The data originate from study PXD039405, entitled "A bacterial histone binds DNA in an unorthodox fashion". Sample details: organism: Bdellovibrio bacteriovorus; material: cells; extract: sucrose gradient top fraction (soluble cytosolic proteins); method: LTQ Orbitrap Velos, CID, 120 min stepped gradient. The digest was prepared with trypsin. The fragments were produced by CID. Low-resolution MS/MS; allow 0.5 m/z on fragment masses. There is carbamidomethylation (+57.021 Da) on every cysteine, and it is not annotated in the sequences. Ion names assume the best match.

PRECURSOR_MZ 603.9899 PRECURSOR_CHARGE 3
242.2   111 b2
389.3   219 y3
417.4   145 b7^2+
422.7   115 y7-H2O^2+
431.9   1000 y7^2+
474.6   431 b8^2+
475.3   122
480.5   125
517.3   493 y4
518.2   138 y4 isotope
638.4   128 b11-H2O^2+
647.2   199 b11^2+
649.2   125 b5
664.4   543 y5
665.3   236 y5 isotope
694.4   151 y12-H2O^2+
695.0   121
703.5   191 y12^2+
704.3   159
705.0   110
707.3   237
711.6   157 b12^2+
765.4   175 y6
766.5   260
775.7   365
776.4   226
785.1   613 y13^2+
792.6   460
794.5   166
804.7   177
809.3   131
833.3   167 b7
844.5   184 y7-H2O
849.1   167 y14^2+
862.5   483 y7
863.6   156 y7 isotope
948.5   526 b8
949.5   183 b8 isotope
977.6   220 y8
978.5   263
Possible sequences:
  IKYPM[Oxidation]LADPTFQLTR: 0.99
Formula: C83H132N20O23S
Matched intensity: 71%
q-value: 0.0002
Precursor neutral mass: 1808.948 Da